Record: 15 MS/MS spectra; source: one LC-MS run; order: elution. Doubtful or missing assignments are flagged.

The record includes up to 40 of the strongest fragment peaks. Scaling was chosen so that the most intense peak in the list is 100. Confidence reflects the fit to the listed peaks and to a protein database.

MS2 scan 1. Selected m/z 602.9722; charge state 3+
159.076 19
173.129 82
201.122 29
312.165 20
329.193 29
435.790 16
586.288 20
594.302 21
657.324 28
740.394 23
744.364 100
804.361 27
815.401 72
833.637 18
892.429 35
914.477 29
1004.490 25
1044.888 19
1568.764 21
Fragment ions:
ion	m/z
internal AS	159.076
b3-18	312.165
y3	329.193
y5	586.288
y12(2+)	594.302
y6	657.324
y7	744.364
y8	815.401
b9	892.429
y9	914.477
Suggested sequence: NKSSTTSSVVASAEQPGR isolated at M+1
Chance of being right: 0.90
Formula: C72H124N24O30; Theoretical neutral mass: 1804.8915 Da; Protein: Protein phosphatase 1 regulatory inhibitor subunit 2 (PPP1R2, F6QJ86); Species: Equus caballus; Measured neutral mass: 1805.895 Da (M+1 peak); Order not shown by the fragments: N1-T6, S7-V9, E14-Q15, P16-R18

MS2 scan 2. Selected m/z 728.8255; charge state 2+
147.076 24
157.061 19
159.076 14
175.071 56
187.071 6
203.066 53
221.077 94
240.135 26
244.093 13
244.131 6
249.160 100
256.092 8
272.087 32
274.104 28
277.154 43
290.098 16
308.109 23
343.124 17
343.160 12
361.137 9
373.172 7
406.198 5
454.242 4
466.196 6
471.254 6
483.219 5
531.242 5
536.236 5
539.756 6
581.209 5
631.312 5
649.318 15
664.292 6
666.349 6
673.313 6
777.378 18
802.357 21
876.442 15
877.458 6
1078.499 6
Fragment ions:
ion	m/z
internal SS-28	147.076
internal SS-18	157.061
internal AS	159.076
internal SS	175.071
internal DA	187.071
y2-18	203.066
y2	221.077
internal DQ	244.093
internal KD	244.131
a2	249.160
internal SDA-18	256.092
internal SDA	274.104
b2	277.154
y3-18	290.098
y3	308.109
internal DQV	343.160
y4-18	361.137
internal EKD	373.172
b3	406.198
internal KDQV	471.254
b9-17(2+)	531.242
internal YEKD	536.236
b9(2+)	539.756
y6	581.209
b5-18	631.312
b5	649.318
b6	777.378
b7	876.442
b9	1078.499
Suggested sequence: LYEKDQVSDASSD
Chance of being right: 0.99
Formula: C60H93N15O27; Theoretical neutral mass: 1455.6365 Da; Precursor mass error: -0.1 ppm; Protein: Pantetheinase (VNN1, F6Z129); Species: Equus caballus; Measured neutral mass: 1455.636 Da; Order not shown by the fragments: L1-Y2, K4-D5, S8-D9, S12-D13

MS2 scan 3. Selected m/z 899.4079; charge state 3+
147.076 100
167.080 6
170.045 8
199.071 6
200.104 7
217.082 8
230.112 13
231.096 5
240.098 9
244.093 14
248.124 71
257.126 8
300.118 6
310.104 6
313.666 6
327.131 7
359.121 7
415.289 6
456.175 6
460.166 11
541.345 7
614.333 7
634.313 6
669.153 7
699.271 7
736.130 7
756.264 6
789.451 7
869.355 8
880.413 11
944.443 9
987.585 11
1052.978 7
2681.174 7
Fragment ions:
ion	m/z
y1	147.076
internal DT-18	199.071
internal AQ	200.104
internal DT	217.082
y2-18	230.112
y2-17	231.096
internal DQ	244.093
y2	248.124
internal QQ	257.126
internal DQD	359.121
internal TDQD	460.166
b5	541.345
b16(2+)	880.413
b17(2+)	944.443
Suggested sequence: VKGQKTAQQMDEDTAQQTDQDTTQ isolated at M+1
Chance of being right: 0.60
Measured neutral mass: 2695.202 Da (M+1 peak)

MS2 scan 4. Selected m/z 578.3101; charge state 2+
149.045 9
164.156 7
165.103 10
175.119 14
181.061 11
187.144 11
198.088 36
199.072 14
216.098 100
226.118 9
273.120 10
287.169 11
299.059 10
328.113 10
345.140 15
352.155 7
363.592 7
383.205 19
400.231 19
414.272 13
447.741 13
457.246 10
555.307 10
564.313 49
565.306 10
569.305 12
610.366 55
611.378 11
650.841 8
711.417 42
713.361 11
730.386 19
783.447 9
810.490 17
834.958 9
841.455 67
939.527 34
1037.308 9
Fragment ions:
ion	m/z
y1	175.119
b2-18	198.088
b2-17	199.072
b2	216.098
internal PQ	226.118
b3-17	328.113
b3	345.140
y3-17	383.205
y3	400.231
precursor-17(2+)	569.305
y5	610.366
y6	711.417
y7	810.490
y8	939.527
Suggested sequence: SQEVTPLPQR isolated at M+1
Chance of being right: 0.90
Formula: C49H83N15O17; Theoretical neutral mass: 1153.6091 Da; Protein: Envoplakin (EVPL, F6PPS7); Species: Equus caballus; Measured neutral mass: 1154.606 Da (M+1 peak); Order not shown by the fragments: S1-Q2, P6-L7, P8-Q9

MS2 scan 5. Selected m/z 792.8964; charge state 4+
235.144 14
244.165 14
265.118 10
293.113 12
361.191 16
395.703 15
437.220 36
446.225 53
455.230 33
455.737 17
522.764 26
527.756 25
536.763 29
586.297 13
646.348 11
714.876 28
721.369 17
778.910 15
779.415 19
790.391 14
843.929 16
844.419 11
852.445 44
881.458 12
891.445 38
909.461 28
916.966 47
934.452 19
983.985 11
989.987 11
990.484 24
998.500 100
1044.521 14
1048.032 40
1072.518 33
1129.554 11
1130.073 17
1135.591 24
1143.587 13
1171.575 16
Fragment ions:
ion	m/z
y2	244.165
internal TY	265.118
internal YE	293.113
b7(2+)	361.191
b8-18(2+)	395.703
b9-18(2+)	446.225
b9(2+)	455.230
b10-18(2+)	527.756
b10(2+)	536.763
b11(2+)	586.297
y11(2+)	646.348
y12(2+)	714.876
b7	721.369
y13(2+)	778.910
y13(2+) 13C	779.415
b8-18	790.391
y14-17(2+)	843.929
y14(2+)	852.445
a9	881.458
b9-18	891.445
b9	909.461
y15(2+)	916.966
y16-17(2+)	989.987
y16-17(2+) 13C	990.484
y16(2+)	998.500
a10	1044.521
y17(2+)	1048.032
b10	1072.518
y18(2+)	1129.554
y10	1135.591
a11	1143.587
b11	1171.575
Suggested sequence: LHRDAGASTYVYEFQHRPSFSSVMRPK isolated at M+2
Chance of being right: 0.90
Formula: C141H212N42O40S; Theoretical neutral mass: 3165.5567 Da; Protein: Carboxylic ester hydrolase (LOC100050685, A0A9L0SFT5); Species: Equus caballus; Measured neutral mass: 3167.556 Da (M+2 peak); Order not shown by the fragments: L1-A7, S8-T9, P18-R25, P26-K27

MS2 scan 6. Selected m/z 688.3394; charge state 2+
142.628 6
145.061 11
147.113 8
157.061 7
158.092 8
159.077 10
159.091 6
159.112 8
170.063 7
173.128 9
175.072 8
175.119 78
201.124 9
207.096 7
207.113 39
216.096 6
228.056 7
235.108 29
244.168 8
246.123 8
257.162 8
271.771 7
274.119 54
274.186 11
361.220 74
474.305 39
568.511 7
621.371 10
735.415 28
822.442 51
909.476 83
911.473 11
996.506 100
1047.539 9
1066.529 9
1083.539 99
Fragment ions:
ion	m/z
b2	145.061
internal SS-18	157.061
y1-17	158.092
internal LS-28	173.128
internal SS	175.072
y1	175.119
internal LS	201.124
internal SF-28	207.113
internal SF	235.108
y2-17	257.162
b3-18	274.119
y2	274.186
y3	361.220
y4	474.305
y5	621.371
y6	735.415
y7	822.442
y8	909.476
y9	996.506
y10-17	1066.529
y10	1083.539
Suggested sequence: GSFSSSSNFLSVR isolated at M+1
Chance of being right: 0.99
Formula: C59H91N17O21; Theoretical neutral mass: 1373.6575 Da; Measured neutral mass: 1374.664 Da (M+1 peak); Order not shown by the fragments: G1-S2

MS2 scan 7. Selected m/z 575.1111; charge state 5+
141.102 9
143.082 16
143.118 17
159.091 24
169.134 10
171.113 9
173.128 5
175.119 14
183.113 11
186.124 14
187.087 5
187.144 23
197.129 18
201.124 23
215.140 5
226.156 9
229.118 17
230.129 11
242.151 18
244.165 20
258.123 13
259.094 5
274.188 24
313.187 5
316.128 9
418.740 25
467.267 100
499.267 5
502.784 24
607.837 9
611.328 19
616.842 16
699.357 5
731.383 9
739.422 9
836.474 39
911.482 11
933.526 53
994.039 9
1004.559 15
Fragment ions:
ion	m/z
b2	143.082
internal AV-28	143.118
immonium W	159.091
internal PV-28	169.134
internal AV	171.113
internal SI-28	173.128
y1	175.119
internal SI-18	183.113
internal GK	186.124
internal PV	197.129
internal SI	201.124
internal KP	226.156
internal EV	229.118
internal AW-28	230.129
b3	242.151
internal AW	258.123
internal EE	259.094
y2	274.188
b4	313.187
internal WE	316.128
y7(2+)	418.740
y8(2+)	467.267
b5	499.267
y9(2+)	502.784
y11-18(2+)	607.837
y5	611.328
y11(2+)	616.842
y6	739.422
y7	836.474
y8	933.526
y9	1004.559
Suggested sequence: AAVAWEAGKPVSIEEVEVAPPKAHEVR isolated at M+2
Chance of being right: 0.99
Formula: C129H205N35O39; Theoretical neutral mass: 2868.5134 Da; Measured neutral mass: 2870.519 Da (M+2 peak); Order not shown by the fragments: E6-V16, E17-V18, A23-E25

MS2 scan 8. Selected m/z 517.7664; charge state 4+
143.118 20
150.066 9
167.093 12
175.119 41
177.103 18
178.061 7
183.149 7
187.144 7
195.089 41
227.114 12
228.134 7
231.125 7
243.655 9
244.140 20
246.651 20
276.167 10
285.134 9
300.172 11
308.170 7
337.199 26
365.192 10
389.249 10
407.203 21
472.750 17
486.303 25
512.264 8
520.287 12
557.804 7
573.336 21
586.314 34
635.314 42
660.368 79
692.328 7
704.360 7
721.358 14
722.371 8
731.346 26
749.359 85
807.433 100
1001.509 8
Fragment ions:
ion	m/z
internal GH-28	167.093
y1	175.119
internal GH	195.089
b2-17	227.114
internal GLG	228.134
y4(2+)	243.655
b2	244.140
y2	276.167
internal HF	285.134
internal LGH	308.170
internal GLGH	365.192
y3	389.249
b3	407.203
y8(2+)	472.750
y4	486.303
b4	520.287
y10(2+)	557.804
y5	573.336
y11(2+)	586.314
b5	635.314
y6	660.368
a7	721.358
b7-18	731.346
b7	749.359
y7	807.433
y9	1001.509
Suggested sequence: SRYIDGGFGLGHFSSPLTR isolated at M+1
Chance of being right: 0.99
Formula: C93H139N27O27; Theoretical neutral mass: 2066.0334 Da; Protein: Amine oxidase (G6PC1, F7DLT3); Species: Equus caballus; Measured neutral mass: 2067.036 Da (M+1 peak); Order not shown by the fragments: S1-R2

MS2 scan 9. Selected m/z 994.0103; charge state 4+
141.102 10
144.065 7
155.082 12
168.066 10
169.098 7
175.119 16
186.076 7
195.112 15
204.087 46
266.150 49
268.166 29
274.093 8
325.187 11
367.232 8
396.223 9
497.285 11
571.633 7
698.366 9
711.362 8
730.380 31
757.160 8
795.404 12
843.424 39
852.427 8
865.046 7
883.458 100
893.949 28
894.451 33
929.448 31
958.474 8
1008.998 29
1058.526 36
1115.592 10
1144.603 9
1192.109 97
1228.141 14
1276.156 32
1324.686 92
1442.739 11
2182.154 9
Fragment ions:
ion	m/z
internal AP-28	141.102
internal GP	155.082
internal AP	169.098
y1	175.119
internal PP	195.112
internal APP	266.150
internal APV	268.166
internal PVQ	325.187
internal PGIV	367.232
internal APVQ	396.223
y5	497.285
internal PWNKTA	698.366
b14(2+)	711.362
y14(2+)	730.380
b16(2+)	795.404
y16(2+)	843.424
y26(3+)	883.458
y17(2+)	893.949
y17(2+) 13C	894.451
b9	929.448
y18(2+)	958.474
y19(2+)	1008.998
y20(2+)	1058.526
y23(2+)	1192.109
y25(2+)	1276.156
y14-17	1442.739
Suggested sequence: SSGPWNKTAPVQAPPAPGIVTETPEPAMTSGVYRPPGAR isolated at M+1
Chance of being right: 0.90
Formula: C176H275N49O54S; Theoretical neutral mass: 3971.0000 Da; Protein: CDV3 homolog (CDV3, A0A3Q2H2J8); Species: Equus caballus; Measured neutral mass: 3972.012 Da (M+1 peak); Order not shown by the fragments: S1-A9, P10-A13, P15-A16, P17-I19, P24-E25, P26-R34, P35-A38

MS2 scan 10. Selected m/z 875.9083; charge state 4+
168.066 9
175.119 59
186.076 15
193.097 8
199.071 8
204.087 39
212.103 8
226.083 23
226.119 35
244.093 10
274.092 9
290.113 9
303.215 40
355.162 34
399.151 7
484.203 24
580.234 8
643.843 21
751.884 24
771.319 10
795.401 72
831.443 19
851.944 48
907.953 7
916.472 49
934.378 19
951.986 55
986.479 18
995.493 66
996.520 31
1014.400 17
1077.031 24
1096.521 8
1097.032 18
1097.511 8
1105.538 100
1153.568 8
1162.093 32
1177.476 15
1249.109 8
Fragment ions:
ion	m/z
y1	175.119
internal NP	212.103
b2-18	226.083
internal PQ	226.119
b2	244.093
y2	303.215
internal PQE	355.162
internal PQEE	484.203
b5-18	580.234
y11(2+)	643.843
y13(2+)	751.884
y14(2+)	795.401
y6	831.443
y15(2+)	851.944
y16-17(2+)	907.953
y16(2+)	916.472
y17(2+)	951.986
y8-17	986.479
y18(2+)	995.493
b9	1014.400
y19(2+)	1077.031
y20-18(2+)	1096.521
y20-17(2+)	1097.032
y20(2+)	1105.538
y21-17(2+)	1153.568
y21(2+)	1162.093
b10	1177.476
Suggested sequence: ENPQEEGTEYLGYSAELSSEGILGDRNEEKR isolated at M+1
Chance of being right: 0.99
Formula: C146H227N41O59; Theoretical neutral mass: 3498.6023 Da; Protein: Ezrin (EZR, F7BPT4); Species: Equus caballus; Measured neutral mass: 3499.604 Da (M+1 peak); Order not shown by the fragments: E1-N2, P3-E9, S19-E20, G21-D25, R26-E29

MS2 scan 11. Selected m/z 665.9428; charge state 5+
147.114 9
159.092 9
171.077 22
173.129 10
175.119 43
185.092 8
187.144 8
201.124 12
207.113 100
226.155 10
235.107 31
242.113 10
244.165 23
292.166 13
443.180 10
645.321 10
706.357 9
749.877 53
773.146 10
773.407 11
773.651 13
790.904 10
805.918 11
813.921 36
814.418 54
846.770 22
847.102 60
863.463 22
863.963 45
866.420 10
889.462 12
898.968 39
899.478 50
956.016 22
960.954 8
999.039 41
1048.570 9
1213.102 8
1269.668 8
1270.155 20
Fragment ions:
ion	m/z
internal SL-28	173.129
y1	175.119
internal PS	185.092
internal SL	201.124
a2	207.113
internal KP	226.155
b2	235.107
internal YK	292.166
internal PSEE	443.180
y11(2+)	706.357
y12(2+)	749.877
y13(2+)	813.921
y21(3+)	814.418
y22(3+)	846.770
y22(3+) 13C	847.102
y14(2+)	863.463
y14(2+) 13C	863.963
y23(3+)	889.462
y15(2+)	898.968
y17(2+)	999.039
y18(2+)	1048.570
y22(2+)	1269.668
Suggested sequence: YASTAYKPSEEVSLAVKSTENFQRTFNVR isolated at M+3
Chance of being right: 0.90
Formula: C147H228N40O48; Theoretical neutral mass: 3321.6630 Da; Measured neutral mass: 3324.678 Da (M+3 peak); Order not shown by the fragments: Y1-A2, S3-Y6, S9-E11, S13-L14, T19-V28

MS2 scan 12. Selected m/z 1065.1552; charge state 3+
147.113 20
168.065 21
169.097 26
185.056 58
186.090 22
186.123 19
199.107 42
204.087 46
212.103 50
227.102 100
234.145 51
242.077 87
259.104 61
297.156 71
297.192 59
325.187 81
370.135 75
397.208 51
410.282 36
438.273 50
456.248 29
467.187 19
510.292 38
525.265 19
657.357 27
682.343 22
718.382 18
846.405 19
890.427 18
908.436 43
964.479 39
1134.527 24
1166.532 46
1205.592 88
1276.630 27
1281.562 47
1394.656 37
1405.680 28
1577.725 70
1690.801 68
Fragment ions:
ion	m/z
y1	147.113
internal PA	169.097
b2	185.056
y3(2+)	199.107
internal PE	227.102
y2	234.145
b3	242.077
internal PAQ	297.156
b4	370.135
y3	397.208
internal PETK	456.248
b5	467.187
y4	510.292
internal PAQLD	525.265
y5	657.357
internal PEPETK	682.343
y7-17	890.427
y8	964.479
y10	1166.532
y11	1281.562
y12	1394.656
y15	1690.801
Suggested sequence: SN(-17.03)GQPEPETKYSTTPAQLDSDGSYFLYSK
Chance of being right: 0.60
Close rivals: SNGQ(-17.03)PEPETKYSTTPAQLDSDGSYFLYSK (0.10)
Measured neutral mass: 3192.444 Da

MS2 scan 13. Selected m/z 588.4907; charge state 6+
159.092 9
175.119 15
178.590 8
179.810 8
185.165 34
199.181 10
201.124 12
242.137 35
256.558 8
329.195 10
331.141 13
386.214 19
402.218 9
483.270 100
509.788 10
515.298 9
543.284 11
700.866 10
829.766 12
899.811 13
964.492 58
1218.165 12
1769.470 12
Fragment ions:
ion	m/z
immonium W	159.092
y1	175.119
a2	185.165
y5(2+)	242.137
y3	329.195
internal SGW	331.141
y4	386.214
y5	483.270
a5	515.298
b5	543.284
b24(3+)	899.811
Suggested sequence: LVSGWVKPIIIGRHAYGDQYRATDFVVPGPGR isolated at M+1
Chance of being right: 0.60
Measured neutral mass: 3524.901 Da (M+1 peak)

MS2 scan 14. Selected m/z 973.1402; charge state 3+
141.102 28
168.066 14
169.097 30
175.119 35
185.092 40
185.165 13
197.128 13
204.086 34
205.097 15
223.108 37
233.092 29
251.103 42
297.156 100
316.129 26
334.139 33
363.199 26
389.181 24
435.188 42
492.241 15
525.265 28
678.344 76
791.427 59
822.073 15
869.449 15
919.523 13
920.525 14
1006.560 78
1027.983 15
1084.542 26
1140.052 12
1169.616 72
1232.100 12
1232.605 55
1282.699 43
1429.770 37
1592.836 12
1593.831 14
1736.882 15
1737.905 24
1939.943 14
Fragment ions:
ion	m/z
internal PA-28	141.102
internal PA	169.097
y1	175.119
a2	223.108
b2-18	233.092
b2	251.103
internal PAQ	297.156
b3-18	334.139
y3	363.199
b4-18	435.188
y4	492.241
internal PAQLN(+0.98)	525.265
y6	678.344
y7	791.427
y8	919.523
y8 13C	920.525
y9	1006.560
y10	1169.616
y22(2+)	1232.100
y22(2+) 13C	1232.605
y11	1282.699
y12	1429.770
y13	1592.836
y13 13C	1593.831
y15	1736.882
Suggested sequence: YSTTPAQLN(+0.98)SDGSYFLYSKLSVETSR isolated at M+2
Chance of being right: 0.65
Close rivals: YSTTPAQ(+0.98)LNSDGSYFLYSKLSVETSR isolated at M+2 (0.20)
Protein: Immunoglobulin heavy constant mu (IGHM, H9GZQ9); Species: Equus caballus; Measured neutral mass: 2916.399 Da (M+2 peak)

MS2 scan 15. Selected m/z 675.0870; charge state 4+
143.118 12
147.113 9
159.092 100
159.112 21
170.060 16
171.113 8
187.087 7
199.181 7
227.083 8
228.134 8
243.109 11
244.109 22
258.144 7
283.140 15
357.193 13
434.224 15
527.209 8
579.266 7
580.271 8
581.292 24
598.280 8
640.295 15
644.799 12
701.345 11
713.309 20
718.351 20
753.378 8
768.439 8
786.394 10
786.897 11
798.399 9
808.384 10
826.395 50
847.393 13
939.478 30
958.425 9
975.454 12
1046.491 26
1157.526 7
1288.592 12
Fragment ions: no ion series assigned
Suggested sequence: no confident match
Measured neutral mass: 2696.319 Da

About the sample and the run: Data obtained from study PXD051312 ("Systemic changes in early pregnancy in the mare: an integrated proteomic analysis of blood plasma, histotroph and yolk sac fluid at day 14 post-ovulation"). Source species: Equus caballus. Enzymatic digestion was performed using trypsin. The method of fragmentation was HCD.